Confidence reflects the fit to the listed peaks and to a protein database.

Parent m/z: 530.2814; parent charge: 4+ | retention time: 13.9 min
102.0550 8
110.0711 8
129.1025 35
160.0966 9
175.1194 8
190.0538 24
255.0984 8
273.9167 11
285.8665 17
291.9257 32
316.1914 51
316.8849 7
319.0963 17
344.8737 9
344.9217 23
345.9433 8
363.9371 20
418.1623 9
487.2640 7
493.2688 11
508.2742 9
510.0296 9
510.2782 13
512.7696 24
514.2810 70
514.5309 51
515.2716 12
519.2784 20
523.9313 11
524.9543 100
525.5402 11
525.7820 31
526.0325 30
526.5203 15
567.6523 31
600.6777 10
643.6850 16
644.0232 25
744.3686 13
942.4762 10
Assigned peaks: {"175.1194": "y1", "316.1914": "y5 2+", "524.9543": "y14 3+", "567.6523": "y15 3+", "600.6777": "y16 3+", "643.6850": "y17 3+", "190.0538": "b1", "319.0963": "b2", "418.1623": "b3", "744.3686": "b13 2+", "255.0984": "b2-CH4SO", "514.2810": "parent-CH4SO 4+", "102.0550": "imm E", "514.5309": "parent-CH4SO 4+ isotope", "644.0232": "y17 3+ isotope"}
Proposed peptides:
1. (ac)-M(ox)EVKPPPGRPQPDSGRRR (90%)
Monoisotopic mass: 2117.0912 Da
Mass error: +2.5 ppm
Cleavages seen: 6 of 17
Protein's organism: Homo sapiens
Precursor neutral mass: 2117.096 Da

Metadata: Species of origin: Homo sapiens. Lysates: urea lysis, methanol/chloroform peptide extraction; supernatants acidified. Reduction/alkylation, Oasis HLB SPE. Nano-LC C18 (Poroshell 50 cm), 95 min gradient, Orbitrap Exploris 480 DDA, stepped HCD. Experimental condition: genotype: CPE knockout. Keep in mind that nobody digested this sample with a protease before measuring it. Measured on Orbitrap Exploris 480.